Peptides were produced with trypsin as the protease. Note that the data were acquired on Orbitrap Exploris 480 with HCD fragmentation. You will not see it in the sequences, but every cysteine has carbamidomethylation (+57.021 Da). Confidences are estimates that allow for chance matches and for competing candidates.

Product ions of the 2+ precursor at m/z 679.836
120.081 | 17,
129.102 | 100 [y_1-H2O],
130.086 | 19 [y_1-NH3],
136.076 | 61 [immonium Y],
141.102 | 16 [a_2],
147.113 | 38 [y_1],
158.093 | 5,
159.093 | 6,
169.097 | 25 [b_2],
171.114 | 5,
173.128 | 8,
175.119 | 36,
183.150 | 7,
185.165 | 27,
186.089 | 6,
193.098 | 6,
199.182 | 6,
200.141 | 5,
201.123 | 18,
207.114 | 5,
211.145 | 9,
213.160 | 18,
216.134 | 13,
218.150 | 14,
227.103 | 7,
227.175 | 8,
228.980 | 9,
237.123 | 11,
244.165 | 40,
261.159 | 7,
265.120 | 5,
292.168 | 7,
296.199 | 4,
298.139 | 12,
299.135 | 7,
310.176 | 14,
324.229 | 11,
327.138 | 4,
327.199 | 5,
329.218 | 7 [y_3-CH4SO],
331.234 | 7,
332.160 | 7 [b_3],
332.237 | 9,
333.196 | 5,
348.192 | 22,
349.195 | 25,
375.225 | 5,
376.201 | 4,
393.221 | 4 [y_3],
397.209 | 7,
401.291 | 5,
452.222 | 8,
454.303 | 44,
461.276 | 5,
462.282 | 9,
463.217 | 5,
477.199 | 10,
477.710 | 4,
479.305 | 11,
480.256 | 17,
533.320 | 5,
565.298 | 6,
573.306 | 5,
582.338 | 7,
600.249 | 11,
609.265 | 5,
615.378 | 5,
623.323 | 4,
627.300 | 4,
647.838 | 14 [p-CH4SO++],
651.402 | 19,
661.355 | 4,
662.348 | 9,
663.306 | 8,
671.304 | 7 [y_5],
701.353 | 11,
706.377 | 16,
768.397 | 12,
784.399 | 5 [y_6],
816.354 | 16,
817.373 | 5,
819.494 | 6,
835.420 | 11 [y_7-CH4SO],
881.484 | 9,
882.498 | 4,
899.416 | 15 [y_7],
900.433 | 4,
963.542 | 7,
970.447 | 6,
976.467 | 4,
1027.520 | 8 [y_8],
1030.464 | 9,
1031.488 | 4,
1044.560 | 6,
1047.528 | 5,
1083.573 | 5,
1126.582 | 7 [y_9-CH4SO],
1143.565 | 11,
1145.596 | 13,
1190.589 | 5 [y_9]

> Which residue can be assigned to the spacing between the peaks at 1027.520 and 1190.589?
Peak-to-peak difference 163.069; matches tyrosine (Y), residue mass 163.063.

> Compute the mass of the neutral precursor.
1357.657 Da, the result of (m/z minus 1.00728) times 2.

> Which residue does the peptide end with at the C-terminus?
That is lysine (K).

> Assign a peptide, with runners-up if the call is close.
1) PAYKDLYDM[+15.9949]VK (confidence 0.99)

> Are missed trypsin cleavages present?
Missed cleavages: 1; C-terminal to K4.